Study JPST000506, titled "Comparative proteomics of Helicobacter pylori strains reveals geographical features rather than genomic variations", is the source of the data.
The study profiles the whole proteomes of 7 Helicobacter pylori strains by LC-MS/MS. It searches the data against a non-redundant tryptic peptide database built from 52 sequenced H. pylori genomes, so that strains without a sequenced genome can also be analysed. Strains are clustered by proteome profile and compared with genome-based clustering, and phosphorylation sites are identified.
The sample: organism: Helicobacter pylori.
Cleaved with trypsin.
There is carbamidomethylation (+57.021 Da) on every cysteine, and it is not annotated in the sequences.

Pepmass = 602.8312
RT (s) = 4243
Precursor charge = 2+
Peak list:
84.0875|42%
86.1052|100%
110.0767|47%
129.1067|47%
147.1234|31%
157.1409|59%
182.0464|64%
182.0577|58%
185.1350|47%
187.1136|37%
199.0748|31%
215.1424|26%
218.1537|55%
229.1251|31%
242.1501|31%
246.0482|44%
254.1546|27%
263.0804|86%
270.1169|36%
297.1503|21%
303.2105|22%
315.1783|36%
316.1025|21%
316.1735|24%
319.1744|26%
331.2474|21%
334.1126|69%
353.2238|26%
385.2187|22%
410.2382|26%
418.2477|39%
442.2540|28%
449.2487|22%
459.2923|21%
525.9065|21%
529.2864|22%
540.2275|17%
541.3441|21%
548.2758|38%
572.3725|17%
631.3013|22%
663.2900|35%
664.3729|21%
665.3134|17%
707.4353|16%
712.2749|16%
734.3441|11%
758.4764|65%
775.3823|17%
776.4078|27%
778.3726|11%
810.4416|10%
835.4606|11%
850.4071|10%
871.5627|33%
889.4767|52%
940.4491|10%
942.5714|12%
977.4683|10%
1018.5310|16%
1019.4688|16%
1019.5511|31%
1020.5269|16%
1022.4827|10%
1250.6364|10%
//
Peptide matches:
- DM[Oxidation]ALSVIQLAK (99%)
Mods: oxidation on M2
Elemental formula: C52H93N13O17S
Precursor mass error: -4.5 ppm
Share of listed intensity explained: 18%
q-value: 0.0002
Protein's organism: Helicobacter pylori
Measured neutral mass: 1203.648 Da
Order not fixed by the main ion series: D1-M2, S5-V6, Q8-L9, A10-K11
Peak identities: {"218.1537": "y2", "459.2923": "y4", "572.3725": "y5", "758.4764": "y7", "871.5627": "y8", "942.5714": "y9", "334.1126": "b3", "442.2540": "y4-NH3", "199.0748": "b2-CH4SO", "316.1025": "b3-H2O", "810.4416": "b8-CH4SO"}